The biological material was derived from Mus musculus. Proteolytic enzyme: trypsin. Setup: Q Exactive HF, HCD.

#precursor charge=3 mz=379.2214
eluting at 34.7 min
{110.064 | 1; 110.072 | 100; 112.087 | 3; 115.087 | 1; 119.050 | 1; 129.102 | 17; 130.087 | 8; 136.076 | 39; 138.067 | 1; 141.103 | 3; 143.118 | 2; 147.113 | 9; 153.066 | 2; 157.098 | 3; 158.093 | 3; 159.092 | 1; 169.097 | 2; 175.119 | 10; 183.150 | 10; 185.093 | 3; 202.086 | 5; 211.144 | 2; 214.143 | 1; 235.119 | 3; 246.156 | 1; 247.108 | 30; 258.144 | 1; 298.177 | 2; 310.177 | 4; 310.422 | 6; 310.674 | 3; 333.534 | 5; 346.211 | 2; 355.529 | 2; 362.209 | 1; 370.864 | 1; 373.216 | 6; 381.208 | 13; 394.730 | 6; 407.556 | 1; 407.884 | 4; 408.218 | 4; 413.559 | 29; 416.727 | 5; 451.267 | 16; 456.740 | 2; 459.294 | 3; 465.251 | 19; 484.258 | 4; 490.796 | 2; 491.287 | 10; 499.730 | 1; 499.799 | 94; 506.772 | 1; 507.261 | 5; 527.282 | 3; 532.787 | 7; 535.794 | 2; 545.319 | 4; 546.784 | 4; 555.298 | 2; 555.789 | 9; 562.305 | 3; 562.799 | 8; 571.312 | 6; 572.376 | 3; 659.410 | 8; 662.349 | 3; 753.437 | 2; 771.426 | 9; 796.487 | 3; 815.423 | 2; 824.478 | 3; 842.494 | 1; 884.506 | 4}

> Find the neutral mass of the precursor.
1134.642 Da, calculated as (m/z − 1.00728) × 3.

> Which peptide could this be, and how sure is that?
HPISRWIAR
Est. probability: 0.99
Runners-up: none found

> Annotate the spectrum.
110.072	Imm-H
499.799	y8++
183.150	int(PI-CO)
175.119	y1
491.287	y8-NH3++
771.426	y6-NH3
373.216	precursor-H2O+++
394.730	y6++
333.534	y8+++
884.506	y7-NH3
545.319	y4
235.119	b2
112.087	Imm-R-NH3
158.093	y1-NH3
298.177	int(PIS)
490.796	y8-H2O++
753.437	int(PISRWI)
211.144	int(PI)
246.156	y2
159.092	Imm-W